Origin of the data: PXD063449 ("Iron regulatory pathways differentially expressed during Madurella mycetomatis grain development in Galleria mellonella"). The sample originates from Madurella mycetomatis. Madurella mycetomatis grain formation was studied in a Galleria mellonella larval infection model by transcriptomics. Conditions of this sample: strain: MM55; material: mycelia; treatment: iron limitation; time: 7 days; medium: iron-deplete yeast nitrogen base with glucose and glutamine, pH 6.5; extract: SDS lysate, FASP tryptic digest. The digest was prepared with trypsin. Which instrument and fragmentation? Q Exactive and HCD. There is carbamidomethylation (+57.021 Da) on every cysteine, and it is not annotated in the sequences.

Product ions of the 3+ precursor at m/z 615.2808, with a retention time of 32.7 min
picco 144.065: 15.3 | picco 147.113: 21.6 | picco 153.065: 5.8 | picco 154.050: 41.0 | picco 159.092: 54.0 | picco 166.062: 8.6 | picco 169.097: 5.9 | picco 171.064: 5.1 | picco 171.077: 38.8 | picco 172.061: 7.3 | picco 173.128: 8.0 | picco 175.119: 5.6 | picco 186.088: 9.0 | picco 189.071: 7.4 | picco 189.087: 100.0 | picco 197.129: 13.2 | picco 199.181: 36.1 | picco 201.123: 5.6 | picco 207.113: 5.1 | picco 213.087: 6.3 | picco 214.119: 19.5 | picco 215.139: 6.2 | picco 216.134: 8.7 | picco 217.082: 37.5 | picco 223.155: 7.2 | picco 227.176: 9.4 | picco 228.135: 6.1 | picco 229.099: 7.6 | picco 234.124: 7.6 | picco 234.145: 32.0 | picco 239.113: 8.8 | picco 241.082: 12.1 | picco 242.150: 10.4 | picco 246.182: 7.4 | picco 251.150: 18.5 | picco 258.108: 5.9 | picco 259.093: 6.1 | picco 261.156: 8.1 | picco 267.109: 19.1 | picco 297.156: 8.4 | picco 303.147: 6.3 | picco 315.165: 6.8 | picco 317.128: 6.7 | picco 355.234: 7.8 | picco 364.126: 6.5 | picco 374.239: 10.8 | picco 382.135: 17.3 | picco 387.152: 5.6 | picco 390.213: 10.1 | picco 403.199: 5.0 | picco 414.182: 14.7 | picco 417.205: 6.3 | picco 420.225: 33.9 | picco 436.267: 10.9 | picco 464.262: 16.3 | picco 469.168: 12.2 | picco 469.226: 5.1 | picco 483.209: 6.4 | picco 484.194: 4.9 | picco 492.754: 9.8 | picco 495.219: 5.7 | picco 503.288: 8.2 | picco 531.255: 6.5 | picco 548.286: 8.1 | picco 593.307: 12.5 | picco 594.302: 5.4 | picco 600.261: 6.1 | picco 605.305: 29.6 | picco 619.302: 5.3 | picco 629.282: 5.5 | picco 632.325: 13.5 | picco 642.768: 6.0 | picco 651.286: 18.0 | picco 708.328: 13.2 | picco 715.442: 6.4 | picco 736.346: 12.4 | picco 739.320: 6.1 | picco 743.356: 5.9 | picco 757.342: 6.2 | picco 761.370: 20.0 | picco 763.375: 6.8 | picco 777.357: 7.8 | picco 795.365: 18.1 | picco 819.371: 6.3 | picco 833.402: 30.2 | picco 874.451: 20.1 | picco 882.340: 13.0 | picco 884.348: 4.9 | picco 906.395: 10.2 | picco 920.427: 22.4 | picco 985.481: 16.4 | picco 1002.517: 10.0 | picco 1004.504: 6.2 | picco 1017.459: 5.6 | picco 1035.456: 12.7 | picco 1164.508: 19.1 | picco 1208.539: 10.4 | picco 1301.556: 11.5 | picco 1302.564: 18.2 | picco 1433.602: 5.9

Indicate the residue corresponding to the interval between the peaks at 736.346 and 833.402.
Between the peaks lies a gap of 97.056, matching proline (P), for which the residue mass is 97.053.

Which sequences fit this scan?
SEGGVIHEDSPMGQWSK
Match confidence: very strong, 99%

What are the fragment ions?
m/z 147.113: y1
m/z 159.092: imm W
m/z 189.087: a2
m/z 214.119: int. GGV
m/z 216.134: y2-H2O
m/z 217.082: b2
m/z 234.145: y2
m/z 317.128: int. MGQ
m/z 364.126: int. HED-H2O
m/z 382.135: int. HED
m/z 403.199: y3-NH3
m/z 414.182: int. PMGQ
m/z 417.205: y7^2
m/z 420.225: y3
m/z 469.168: int. HEDS
m/z 495.219: int. IHED
m/z 531.255: y4-NH3
m/z 548.286: y4
m/z 600.261: int. PMGQW
m/z 605.305: y5
m/z 642.768: y11-NH3^2
m/z 651.286: y11^2
m/z 736.346: y6
m/z 777.357: y14-NH3^2
m/z 833.402: y7
m/z 906.395: b9-H2O
m/z 920.427: y8
m/z 1017.459: y9-H2O
m/z 1035.456: y9
m/z 1164.508: y10
m/z 1301.556: y11
m/z 1302.564: y11 M+1
Probable co-eluting peptide: ILQIEEEQVK/2 at m/z 614.84, with b2 227.176, y2 246.182, b3 355.234, y3 374.239, y5 632.325, y6 761.370, y7 874.451, y8 1002.517